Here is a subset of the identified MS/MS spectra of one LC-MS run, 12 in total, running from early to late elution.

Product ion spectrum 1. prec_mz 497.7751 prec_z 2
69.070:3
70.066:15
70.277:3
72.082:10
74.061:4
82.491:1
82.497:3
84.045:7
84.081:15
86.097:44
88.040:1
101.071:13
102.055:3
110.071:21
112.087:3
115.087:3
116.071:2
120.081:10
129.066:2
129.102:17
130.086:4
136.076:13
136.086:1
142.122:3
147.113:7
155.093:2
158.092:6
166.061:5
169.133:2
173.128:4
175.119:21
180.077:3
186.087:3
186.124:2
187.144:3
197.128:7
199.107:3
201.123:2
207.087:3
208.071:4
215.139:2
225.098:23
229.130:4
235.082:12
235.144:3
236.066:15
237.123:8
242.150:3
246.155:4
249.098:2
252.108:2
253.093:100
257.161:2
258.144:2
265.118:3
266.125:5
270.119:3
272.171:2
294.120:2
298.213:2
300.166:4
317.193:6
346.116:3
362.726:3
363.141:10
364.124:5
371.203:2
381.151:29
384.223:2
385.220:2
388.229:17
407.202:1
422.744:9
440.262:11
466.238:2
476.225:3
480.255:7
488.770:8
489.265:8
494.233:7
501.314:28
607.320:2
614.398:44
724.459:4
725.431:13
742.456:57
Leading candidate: DHQLLAAAR (secure, 99%)
Intensity explained: 69%
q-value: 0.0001
Fragment matches: [(84.045, "immonium Q-NH3"), (86.097, "immonium L/I"), (88.040, "a1"), (101.071, "immonium Q"), (110.071, "immonium H"), (112.087, "immonium R-NH3"), (158.092, "y1-NH3"), (175.119, "y1"), (225.098, "a2"), (229.130, "y2-NH3"), (235.082, "b2-H2O"), (242.150, "internal QL"), (246.155, "y2"), (253.093, "b2"), (266.125, "internal HQ"), (298.213, "internal LLA"), (300.166, "y3-NH3"), (317.193, "y3"), (363.141, "b3-H2O"), (364.124, "b3-NH3"), (371.203, "y4-NH3"), (381.151, "b3"), (388.229, "y4"), (440.262, "y8²⁺"), (466.238, "a4"), (476.225, "b4-H2O"), (488.770, "parent-H2O²⁺"), (489.265, "parent-NH3²⁺"), (494.233, "b4"), (501.314, "y5"), (607.320, "b5"), (614.398, "y6"), (725.431, "y7-NH3"), (742.456, "y7")]

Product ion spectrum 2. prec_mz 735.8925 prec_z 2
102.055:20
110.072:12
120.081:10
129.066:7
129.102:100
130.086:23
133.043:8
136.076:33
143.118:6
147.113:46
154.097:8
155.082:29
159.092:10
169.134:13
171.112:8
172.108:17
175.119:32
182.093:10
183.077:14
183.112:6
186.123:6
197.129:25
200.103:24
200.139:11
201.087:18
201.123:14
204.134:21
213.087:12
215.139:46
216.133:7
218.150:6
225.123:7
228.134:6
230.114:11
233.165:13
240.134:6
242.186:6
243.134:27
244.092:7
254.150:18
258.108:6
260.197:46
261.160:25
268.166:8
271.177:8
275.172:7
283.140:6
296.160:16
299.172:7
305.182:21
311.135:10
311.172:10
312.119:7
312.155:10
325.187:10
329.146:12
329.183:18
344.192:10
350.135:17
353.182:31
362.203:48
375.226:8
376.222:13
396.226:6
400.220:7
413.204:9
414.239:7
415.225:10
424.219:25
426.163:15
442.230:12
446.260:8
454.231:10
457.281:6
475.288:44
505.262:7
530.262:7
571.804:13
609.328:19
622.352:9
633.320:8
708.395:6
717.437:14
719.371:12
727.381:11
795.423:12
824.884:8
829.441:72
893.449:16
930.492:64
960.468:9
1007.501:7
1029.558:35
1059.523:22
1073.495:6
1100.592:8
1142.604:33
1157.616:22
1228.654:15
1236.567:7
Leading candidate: ELAGAVTPVQETAGK (secure, 99%)
Intensity explained: 44%
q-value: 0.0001
Species: Moorella thermoacetica
Fragment matches: [(102.055, "a1"), (129.102, "y1-H2O"), (130.086, "y1-NH3"), (147.113, "y1"), (186.123, "y2-H2O"), (200.103, "internal AGA"), (204.134, "y2"), (215.139, "a2"), (225.123, "b2-H2O"), (228.134, "internal GAV"), (230.114, "internal TAG"), (243.134, "b2"), (275.172, "y3"), (296.160, "b3-H2O"), (299.172, "internal AGAV"), (325.187, "internal PVQ"), (329.183, "internal GAVT"), (353.182, "b4-H2O"), (376.222, "y4"), (415.225, "y8²⁺"), (424.219, "b5-H2O"), (442.230, "b5"), (454.231, "internal PVQE"), (505.262, "y5"), (633.320, "y6"), (727.381, "parent-NH3²⁺"), (829.441, "y8"), (930.492, "y9"), (1029.558, "y10"), (1100.592, "y11"), (1157.616, "y12"), (1228.654, "y13")]

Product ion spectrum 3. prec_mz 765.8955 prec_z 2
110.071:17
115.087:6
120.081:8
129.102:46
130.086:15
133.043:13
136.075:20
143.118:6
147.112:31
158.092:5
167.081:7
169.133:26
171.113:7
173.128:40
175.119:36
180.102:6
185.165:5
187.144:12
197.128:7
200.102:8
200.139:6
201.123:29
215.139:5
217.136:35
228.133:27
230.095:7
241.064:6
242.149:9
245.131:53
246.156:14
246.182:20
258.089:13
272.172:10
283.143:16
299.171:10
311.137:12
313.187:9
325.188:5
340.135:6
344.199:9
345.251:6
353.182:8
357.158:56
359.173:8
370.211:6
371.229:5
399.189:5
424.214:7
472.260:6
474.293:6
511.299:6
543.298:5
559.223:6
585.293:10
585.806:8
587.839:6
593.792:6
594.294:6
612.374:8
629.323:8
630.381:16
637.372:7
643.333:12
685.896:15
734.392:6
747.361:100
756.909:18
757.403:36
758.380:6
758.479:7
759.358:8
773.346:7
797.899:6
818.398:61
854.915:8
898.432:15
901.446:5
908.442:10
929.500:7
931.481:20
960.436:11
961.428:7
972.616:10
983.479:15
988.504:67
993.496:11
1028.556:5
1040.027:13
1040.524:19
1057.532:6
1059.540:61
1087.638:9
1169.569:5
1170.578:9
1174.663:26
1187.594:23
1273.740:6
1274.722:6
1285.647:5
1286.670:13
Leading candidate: LMVQAGLAPSTSEAR (probable, 90%)
Intensity explained: 38%
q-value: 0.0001
Fragment matches: [(158.092, "y1-NH3"), (175.119, "y1"), (217.136, "a2"), (242.149, "internal AGL"), (245.131, "b2"), (246.156, "y2"), (299.171, "internal VQA"), (313.187, "internal AGLA"), (344.199, "b3"), (359.173, "internal MVQ"), (370.211, "internal QAGL"), (472.260, "b4"), (543.298, "b5"), (585.293, "y12-H2O²⁺"), (747.361, "y7"), (818.398, "y8"), (931.481, "y9"), (988.504, "y10"), (1059.540, "y11"), (1170.578, "y12-NH3"), (1187.594, "y12"), (1285.647, "b13"), (1286.670, "y13")]
Probable second peptide in the scan: C[+57.0215]PVSDTLKGVEVVK (2+), giving y1 147.112, y2 246.182, b2 258.089, y3 345.251, b3 357.158, y4 474.293, y6 630.381, y7 758.479, b7 773.346, b8 901.446, b10 1057.532, y10 1087.638, y11 1174.663, y12 1273.740

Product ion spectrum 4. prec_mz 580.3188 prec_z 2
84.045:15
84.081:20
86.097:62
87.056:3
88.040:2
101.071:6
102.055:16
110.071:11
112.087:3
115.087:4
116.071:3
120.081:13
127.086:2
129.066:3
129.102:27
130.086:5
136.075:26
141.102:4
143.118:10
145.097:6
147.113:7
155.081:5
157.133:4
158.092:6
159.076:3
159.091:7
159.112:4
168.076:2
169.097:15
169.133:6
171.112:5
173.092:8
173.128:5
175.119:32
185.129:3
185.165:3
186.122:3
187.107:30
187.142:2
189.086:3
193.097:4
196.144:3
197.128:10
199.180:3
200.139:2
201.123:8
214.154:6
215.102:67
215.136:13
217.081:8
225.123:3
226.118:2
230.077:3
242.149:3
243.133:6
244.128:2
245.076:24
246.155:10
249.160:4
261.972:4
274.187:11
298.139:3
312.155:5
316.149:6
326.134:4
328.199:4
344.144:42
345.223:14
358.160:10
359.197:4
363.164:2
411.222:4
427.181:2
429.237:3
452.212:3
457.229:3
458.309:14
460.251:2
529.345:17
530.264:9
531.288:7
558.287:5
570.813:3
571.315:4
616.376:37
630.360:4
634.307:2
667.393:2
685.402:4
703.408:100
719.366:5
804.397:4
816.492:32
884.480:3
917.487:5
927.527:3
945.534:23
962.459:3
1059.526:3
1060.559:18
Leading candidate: VDELSSAIVAR (secure, 99%)
Intensity explained: 65%
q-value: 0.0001
Fragment matches: [(84.045, "immonium E-H2O"), (86.097, "immonium L/I"), (88.040, "immonium D"), (102.055, "immonium E"), (112.087, "immonium R-NH3"), (143.118, "internal VA-CO"), (157.133, "internal AI-CO"), (158.092, "y1-NH3"), (159.076, "internal SA"), (171.112, "internal VA"), (173.128, "internal LS-CO"), (175.119, "y1"), (185.129, "internal AI"), (187.107, "a2"), (201.123, "internal LS"), (215.102, "b2"), (217.081, "internal DE-CO"), (225.123, "internal EL-H2O"), (243.133, "internal EL"), (245.076, "internal DE"), (246.155, "y2"), (316.149, "a3"), (326.134, "b3-H2O"), (328.199, "y3-NH3"), (344.144, "b3"), (345.223, "y3"), (358.160, "internal DEL"), (429.237, "a4"), (457.229, "b4"), (458.309, "y4"), (529.345, "y5"), (571.315, "parent-H2O²⁺"), (616.376, "y6"), (685.402, "y7-H2O"), (703.408, "y7"), (816.492, "y8"), (927.527, "y9-H2O"), (945.534, "y9"), (1060.559, "y10")]

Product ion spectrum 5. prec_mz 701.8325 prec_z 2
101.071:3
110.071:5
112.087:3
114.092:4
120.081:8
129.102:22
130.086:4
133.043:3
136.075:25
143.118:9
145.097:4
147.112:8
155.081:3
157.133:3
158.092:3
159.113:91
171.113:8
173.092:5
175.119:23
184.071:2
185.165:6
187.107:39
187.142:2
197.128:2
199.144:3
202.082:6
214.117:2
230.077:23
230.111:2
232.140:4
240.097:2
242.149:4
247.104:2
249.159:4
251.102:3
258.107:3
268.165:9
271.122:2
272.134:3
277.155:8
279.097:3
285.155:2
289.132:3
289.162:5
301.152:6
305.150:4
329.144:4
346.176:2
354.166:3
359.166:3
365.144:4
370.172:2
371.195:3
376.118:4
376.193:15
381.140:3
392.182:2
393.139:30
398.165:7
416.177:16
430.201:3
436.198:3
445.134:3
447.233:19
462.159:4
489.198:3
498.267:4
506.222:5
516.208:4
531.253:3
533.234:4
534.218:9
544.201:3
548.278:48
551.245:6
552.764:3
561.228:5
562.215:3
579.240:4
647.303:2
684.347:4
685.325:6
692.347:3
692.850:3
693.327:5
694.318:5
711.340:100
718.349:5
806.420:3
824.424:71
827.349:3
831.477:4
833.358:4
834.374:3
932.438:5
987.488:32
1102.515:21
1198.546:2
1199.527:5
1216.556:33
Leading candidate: SVNDYLYTASNR (secure, 99%)
Intensity explained: 75%
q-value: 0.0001
Fragment matches: [(112.087, "immonium R-NH3"), (136.075, "immonium Y"), (145.097, "internal TA-CO"), (155.081, "internal TA-H2O"), (158.092, "y1-NH3"), (159.113, "a2"), (173.092, "internal TA"), (175.119, "y1"), (184.071, "internal SN-H2O"), (187.107, "b2"), (202.082, "internal SN"), (214.117, "internal VN"), (230.077, "internal ND"), (249.159, "internal YL-CO"), (251.102, "internal DY-CO"), (272.134, "y2-NH3"), (277.155, "internal YL"), (279.097, "internal DY"), (289.162, "y2"), (301.152, "b3"), (329.144, "internal VND"), (359.166, "y3-NH3"), (376.193, "y3"), (392.182, "internal DYL"), (393.139, "internal NDY"), (398.165, "b4-H2O"), (416.177, "b4"), (430.201, "y4-NH3"), (447.233, "y4"), (506.222, "internal NDYL"), (531.253, "y5-NH3"), (548.278, "y5"), (551.245, "a5"), (561.228, "b5-H2O"), (562.215, "b5-NH3"), (579.240, "b5"), (694.318, "y6-NH3"), (711.340, "y6"), (806.420, "y7-H2O"), (824.424, "y7"), (987.488, "y8"), (1102.515, "y9"), (1198.546, "y10-H2O"), (1199.527, "y10-NH3"), (1216.556, "y10")]

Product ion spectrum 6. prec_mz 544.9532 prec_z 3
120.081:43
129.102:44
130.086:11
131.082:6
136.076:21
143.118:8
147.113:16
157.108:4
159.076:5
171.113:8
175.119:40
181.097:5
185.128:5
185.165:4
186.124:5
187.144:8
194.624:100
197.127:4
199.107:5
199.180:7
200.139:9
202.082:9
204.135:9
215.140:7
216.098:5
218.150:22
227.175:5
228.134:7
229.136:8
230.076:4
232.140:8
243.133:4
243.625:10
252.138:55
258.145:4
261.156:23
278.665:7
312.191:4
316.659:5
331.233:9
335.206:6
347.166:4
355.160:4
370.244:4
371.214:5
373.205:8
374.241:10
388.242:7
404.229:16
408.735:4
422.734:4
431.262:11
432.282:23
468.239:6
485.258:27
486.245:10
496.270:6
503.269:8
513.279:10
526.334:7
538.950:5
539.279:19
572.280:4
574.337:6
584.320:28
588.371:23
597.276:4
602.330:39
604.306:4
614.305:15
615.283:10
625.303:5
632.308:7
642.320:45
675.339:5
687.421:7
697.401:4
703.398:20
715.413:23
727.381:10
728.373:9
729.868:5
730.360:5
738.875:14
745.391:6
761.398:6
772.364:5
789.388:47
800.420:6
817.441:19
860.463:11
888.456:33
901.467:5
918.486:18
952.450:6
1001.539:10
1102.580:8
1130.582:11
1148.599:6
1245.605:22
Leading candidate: RNIEEFVLEDGRR (secure, 99%)
Intensity explained: 52%
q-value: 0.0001
Fragment matches: [(120.081, "immonium F"), (157.108, "y1-H2O"), (175.119, "y1"), (194.624, "y3²⁺"), (200.139, "internal NI-CO"), (228.134, "internal NI"), (243.133, "y4-H2O²⁺"), (243.625, "y4-NH3²⁺"), (252.138, "y4²⁺"), (316.659, "y5²⁺"), (371.214, "y3-NH3"), (373.205, "y6²⁺"), (388.242, "y3"), (422.734, "y7²⁺"), (485.258, "y4-H2O"), (486.245, "y4-NH3"), (496.270, "y8²⁺"), (503.269, "y4"), (513.279, "b4"), (538.950, "parent-H2O³⁺"), (539.279, "parent-NH3³⁺"), (614.305, "y5-H2O"), (615.283, "y5-NH3"), (625.303, "y10²⁺"), (632.308, "y5"), (642.320, "b5"), (727.381, "y6-H2O"), (728.373, "y6-NH3"), (729.868, "b12²⁺"), (730.360, "y12-NH3²⁺"), (738.875, "y12²⁺"), (745.391, "y6"), (761.398, "a6"), (772.364, "b6-NH3"), (789.388, "b6"), (860.463, "a7"), (888.456, "b7"), (1001.539, "b8"), (1130.582, "b9"), (1245.605, "b10")]

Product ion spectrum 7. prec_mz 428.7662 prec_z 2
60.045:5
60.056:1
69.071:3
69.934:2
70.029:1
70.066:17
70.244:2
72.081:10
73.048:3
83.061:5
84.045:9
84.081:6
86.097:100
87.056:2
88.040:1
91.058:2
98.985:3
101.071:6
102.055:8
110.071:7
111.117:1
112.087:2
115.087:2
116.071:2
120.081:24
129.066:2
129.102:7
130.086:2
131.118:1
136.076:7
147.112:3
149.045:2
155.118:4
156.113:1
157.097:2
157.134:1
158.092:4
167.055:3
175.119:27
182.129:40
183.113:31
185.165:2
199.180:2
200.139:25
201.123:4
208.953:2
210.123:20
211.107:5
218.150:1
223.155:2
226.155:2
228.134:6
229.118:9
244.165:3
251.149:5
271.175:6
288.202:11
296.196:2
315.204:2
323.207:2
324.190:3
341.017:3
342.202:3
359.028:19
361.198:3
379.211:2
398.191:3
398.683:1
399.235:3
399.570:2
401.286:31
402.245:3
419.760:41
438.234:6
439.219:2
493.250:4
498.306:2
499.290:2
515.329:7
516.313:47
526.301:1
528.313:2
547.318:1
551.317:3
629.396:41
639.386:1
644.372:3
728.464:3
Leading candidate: QVIDLIR (secure, 99%)
Intensity explained: 61%
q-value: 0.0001
Species: Moorella thermoacetica
Fragment matches: [(72.081, "immonium V"), (84.045, "immonium Q-NH3"), (86.097, "immonium L/I"), (88.040, "immonium D"), (101.071, "a1"), (112.087, "immonium R-NH3"), (158.092, "y1-NH3"), (175.119, "y1"), (200.139, "a2"), (201.123, "internal ID-CO"), (210.123, "b2-H2O"), (211.107, "b2-NH3"), (228.134, "b2"), (229.118, "internal ID"), (271.175, "y2-NH3"), (288.202, "y2"), (315.204, "y5²⁺"), (323.207, "b3-H2O"), (324.190, "b3-NH3"), (342.202, "internal IDL"), (401.286, "y3"), (419.760, "parent-H2O²⁺"), (438.234, "b4-H2O"), (439.219, "b4-NH3"), (498.306, "y4-H2O"), (499.290, "y4-NH3"), (516.313, "y4"), (551.317, "b5-H2O"), (629.396, "y5"), (728.464, "y6")]
Probable second peptide in the scan: HLQNFELNLR (3+), giving b2 251.149, b3 379.211, y3 402.245, b4 493.250, y4 515.329, y5 644.372

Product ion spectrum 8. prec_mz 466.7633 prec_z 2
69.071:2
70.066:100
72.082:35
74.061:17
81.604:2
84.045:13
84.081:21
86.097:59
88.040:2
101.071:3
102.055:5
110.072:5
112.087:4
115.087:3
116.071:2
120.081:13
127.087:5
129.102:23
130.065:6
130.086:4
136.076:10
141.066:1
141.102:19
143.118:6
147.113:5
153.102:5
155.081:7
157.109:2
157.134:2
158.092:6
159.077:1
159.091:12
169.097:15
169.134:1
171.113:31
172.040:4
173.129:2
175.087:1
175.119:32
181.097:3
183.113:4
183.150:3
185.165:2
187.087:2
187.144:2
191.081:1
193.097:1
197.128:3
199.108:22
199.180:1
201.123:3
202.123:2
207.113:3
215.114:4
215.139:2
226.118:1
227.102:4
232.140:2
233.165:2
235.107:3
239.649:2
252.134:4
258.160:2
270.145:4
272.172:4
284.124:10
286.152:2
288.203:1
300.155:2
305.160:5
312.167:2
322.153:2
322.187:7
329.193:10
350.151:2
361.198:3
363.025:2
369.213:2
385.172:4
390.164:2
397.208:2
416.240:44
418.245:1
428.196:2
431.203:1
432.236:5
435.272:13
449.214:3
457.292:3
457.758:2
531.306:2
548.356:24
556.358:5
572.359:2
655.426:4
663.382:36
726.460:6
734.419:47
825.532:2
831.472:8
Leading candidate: TPADILFR (secure, 99%)
Intensity explained: 64%
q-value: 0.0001
Fragment matches: [(70.066, "immonium P"), (74.061, "a1"), (86.097, "immonium L/I"), (88.040, "immonium D"), (112.087, "immonium R-NH3"), (120.081, "immonium F"), (141.102, "internal PA-CO"), (157.109, "y1-H2O"), (158.092, "y1-NH3"), (169.097, "internal PA"), (171.113, "a2"), (175.119, "y1"), (181.097, "b2-H2O"), (199.108, "b2"), (252.134, "b3-H2O"), (270.145, "b3"), (284.124, "internal PAD"), (300.155, "internal ADI"), (305.160, "y2-NH3"), (322.187, "y2"), (385.172, "b4"), (397.208, "internal PADI"), (416.240, "y7²⁺"), (418.245, "y3-NH3"), (435.272, "y3"), (457.758, "parent-H2O²⁺"), (548.356, "y4"), (663.382, "y5"), (734.419, "y6"), (831.472, "y7")]

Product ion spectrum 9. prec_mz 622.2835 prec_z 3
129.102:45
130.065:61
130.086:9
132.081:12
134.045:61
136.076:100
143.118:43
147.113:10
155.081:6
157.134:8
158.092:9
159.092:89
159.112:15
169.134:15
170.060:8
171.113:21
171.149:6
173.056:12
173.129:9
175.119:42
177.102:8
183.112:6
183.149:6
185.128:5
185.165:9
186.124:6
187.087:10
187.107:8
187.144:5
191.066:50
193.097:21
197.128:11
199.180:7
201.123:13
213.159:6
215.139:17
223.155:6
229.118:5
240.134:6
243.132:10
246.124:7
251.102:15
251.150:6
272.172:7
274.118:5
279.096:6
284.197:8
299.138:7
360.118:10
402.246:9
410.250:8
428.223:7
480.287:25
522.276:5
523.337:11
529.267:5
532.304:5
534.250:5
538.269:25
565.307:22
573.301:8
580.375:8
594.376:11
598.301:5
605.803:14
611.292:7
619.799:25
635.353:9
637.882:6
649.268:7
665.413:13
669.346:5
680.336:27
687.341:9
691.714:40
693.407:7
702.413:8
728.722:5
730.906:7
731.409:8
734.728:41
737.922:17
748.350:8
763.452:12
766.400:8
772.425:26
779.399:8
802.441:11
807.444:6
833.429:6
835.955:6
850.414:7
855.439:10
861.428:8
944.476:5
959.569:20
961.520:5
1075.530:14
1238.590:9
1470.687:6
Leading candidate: GYGPVHHLVDYYSWGD (probable, 90%)
Intensity explained: 30%
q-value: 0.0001
Fragment matches: [(134.045, "y1"), (136.076, "immonium Y"), (159.092, "immonium W"), (173.056, "y2-H2O"), (191.066, "y2"), (193.097, "a2"), (529.267, "b10-H2O²⁺"), (538.269, "b10²⁺"), (611.292, "b6"), (619.799, "b11²⁺"), (748.350, "b7"), (861.428, "b8"), (1075.530, "b10"), (1238.590, "b11"), (1470.687, "b13-H2O")]

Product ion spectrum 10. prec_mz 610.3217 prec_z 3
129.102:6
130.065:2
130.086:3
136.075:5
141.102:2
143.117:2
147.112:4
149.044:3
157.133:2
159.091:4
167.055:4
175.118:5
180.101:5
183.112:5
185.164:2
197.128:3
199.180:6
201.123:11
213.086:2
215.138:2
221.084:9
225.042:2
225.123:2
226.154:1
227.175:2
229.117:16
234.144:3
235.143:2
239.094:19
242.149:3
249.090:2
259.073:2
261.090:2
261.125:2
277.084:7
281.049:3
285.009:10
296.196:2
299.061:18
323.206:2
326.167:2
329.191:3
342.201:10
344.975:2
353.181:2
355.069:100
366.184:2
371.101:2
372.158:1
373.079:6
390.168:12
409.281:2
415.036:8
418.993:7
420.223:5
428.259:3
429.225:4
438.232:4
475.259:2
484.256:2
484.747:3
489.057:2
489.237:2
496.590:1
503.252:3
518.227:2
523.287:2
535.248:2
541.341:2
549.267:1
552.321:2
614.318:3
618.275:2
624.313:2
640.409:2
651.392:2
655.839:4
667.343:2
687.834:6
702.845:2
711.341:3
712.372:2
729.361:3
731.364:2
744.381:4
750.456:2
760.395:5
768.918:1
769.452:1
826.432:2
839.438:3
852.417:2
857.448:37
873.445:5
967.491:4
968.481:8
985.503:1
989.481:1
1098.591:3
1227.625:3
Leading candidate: LDLLM[+15.9949]EIQPPKDWSK (secure, 99%)
Intensity explained: 37%
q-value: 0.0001
Species: Moorella thermoacetica
Fragment matches: [(129.102, "y1-H2O"), (130.086, "y1-NH3"), (147.112, "y1"), (159.091, "immonium W"), (201.123, "a2"), (229.117, "b2"), (234.144, "y2"), (323.206, "internal PPK"), (342.201, "b3"), (372.158, "internal LM[+15.9949]E-H2O"), (390.168, "internal LM[+15.9949]E"), (420.223, "y3"), (429.225, "y7²⁺"), (438.232, "internal PPKD"), (484.256, "y8-H2O²⁺"), (484.747, "y8-NH3²⁺"), (489.237, "internal DLLM[+15.9949]"), (496.590, "y12³⁺"), (503.252, "internal LLM[+15.9949]E"), (518.227, "y4-NH3"), (535.248, "y4"), (614.318, "y10²⁺"), (624.313, "internal PPKDW"), (655.839, "y11-CH4SO²⁺"), (687.834, "y11²⁺"), (711.341, "internal PPKDWS"), (731.364, "b6"), (744.381, "y12²⁺"), (760.395, "y6"), (826.432, "b7-H2O"), (839.438, "y7-H2O"), (857.448, "y7"), (967.491, "y8-H2O"), (968.481, "y8-NH3"), (985.503, "y8"), (1098.591, "y9"), (1227.625, "y10")]

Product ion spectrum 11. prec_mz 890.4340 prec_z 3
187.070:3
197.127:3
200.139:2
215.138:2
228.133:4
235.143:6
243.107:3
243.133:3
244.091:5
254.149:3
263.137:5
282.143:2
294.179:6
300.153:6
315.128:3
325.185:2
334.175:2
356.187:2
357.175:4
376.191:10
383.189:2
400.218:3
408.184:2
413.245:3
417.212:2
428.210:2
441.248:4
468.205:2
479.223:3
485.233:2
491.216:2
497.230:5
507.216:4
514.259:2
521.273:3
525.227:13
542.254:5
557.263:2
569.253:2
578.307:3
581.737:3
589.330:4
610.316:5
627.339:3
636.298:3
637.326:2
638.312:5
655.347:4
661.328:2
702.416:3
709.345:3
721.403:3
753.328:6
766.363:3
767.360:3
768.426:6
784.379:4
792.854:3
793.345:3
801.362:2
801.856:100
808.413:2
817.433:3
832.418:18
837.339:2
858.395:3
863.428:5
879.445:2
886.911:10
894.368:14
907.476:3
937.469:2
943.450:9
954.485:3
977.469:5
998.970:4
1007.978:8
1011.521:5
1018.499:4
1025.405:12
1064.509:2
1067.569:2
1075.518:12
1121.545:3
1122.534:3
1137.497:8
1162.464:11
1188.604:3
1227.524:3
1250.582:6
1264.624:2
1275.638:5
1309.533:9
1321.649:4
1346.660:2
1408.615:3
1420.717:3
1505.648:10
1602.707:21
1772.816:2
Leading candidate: LGEGANIEIGLPPVFHMGSC[+57.0215]VDNSR (secure, 99%)
Intensity explained: 67%
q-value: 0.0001
Species: Moorella thermoacetica
Fragment matches: [(187.070, "internal GE"), (197.127, "internal PV"), (200.139, "internal NI-CO"), (215.138, "internal IE-CO"), (228.133, "internal NI"), (243.107, "internal GAN"), (243.133, "internal IE"), (244.091, "internal GEG"), (282.143, "b3-H2O"), (294.179, "internal PPV"), (300.153, "b3"), (315.128, "internal GEGA"), (357.175, "b4"), (376.191, "y3"), (400.218, "a5"), (428.210, "b5"), (441.248, "internal PPVF"), (491.216, "y4"), (514.259, "a6"), (525.227, "b6-NH3"), (542.254, "b6"), (578.307, "internal PPVFH"), (581.737, "y10²⁺"), (627.339, "a7"), (637.326, "b7-H2O"), (638.312, "b7-NH3"), (655.347, "b7"), (709.345, "internal PPVFHM"), (753.328, "y13²⁺"), (766.363, "b8-H2O"), (767.360, "b8-NH3"), (784.379, "b8"), (792.854, "y14-H2O²⁺"), (793.345, "y14-NH3²⁺"), (801.856, "y14²⁺"), (837.339, "y7"), (858.395, "y15²⁺"), (879.445, "b9-H2O"), (886.911, "y16²⁺"), (894.368, "y8"), (937.469, "b10-NH3"), (943.450, "y17²⁺"), (954.485, "b10"), (998.970, "y18-H2O²⁺"), (1007.978, "y18²⁺"), (1025.405, "y9"), (1064.509, "y19²⁺"), (1067.569, "b11"), (1121.545, "y20²⁺"), (1162.464, "y10"), (1309.533, "y11"), (1408.615, "y12"), (1505.648, "y13"), (1602.707, "y14"), (1772.816, "y16")]

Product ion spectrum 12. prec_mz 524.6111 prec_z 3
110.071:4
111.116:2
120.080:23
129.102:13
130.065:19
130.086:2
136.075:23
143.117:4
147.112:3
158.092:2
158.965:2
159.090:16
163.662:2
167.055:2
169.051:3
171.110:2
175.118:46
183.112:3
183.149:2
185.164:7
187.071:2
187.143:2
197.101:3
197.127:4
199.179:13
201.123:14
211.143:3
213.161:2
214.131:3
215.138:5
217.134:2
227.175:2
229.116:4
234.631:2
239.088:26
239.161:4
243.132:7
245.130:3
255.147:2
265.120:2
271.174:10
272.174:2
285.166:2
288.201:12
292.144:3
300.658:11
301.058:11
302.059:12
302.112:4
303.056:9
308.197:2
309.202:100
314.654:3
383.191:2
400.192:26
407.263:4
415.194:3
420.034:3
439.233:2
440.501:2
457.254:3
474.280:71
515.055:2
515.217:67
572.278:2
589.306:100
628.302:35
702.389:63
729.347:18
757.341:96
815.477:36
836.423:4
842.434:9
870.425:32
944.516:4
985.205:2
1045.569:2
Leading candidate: GRADDLELLDWLR (secure, 99%)
Intensity explained: 68%
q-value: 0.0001
Fragment matches: [(158.092, "y1-NH3"), (159.090, "immonium W"), (175.118, "y1"), (187.071, "internal AD"), (197.101, "b2-NH3"), (199.179, "internal LL-CO"), (201.123, "internal DL-CO"), (214.131, "b2"), (215.138, "internal LE-CO"), (227.175, "internal LL"), (229.116, "internal DL"), (243.132, "internal LE"), (271.174, "y2-NH3"), (285.166, "b3"), (288.201, "y2"), (302.112, "internal DW"), (314.654, "b6²⁺"), (400.192, "b4"), (415.194, "internal LDW"), (457.254, "y3-NH3"), (474.280, "y3"), (515.217, "b5"), (572.278, "y4-NH3"), (589.306, "y4"), (628.302, "b6"), (702.389, "y5"), (729.347, "a7"), (757.341, "b7"), (815.477, "y6"), (842.434, "a8"), (870.425, "b8"), (944.516, "y7")]

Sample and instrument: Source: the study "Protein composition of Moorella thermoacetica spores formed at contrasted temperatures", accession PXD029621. Sample species: Moorella thermoacetica ATCC 39073. Experimental condition: strain: ATCC 39073; material: spores; treatment: sporulation at 55 °C; medium: meat liver agar; extract: total spore protein extract. Protein cleavage by trypsin. The fragmentation method was HCD, and the measurements were made on Exactive Plus.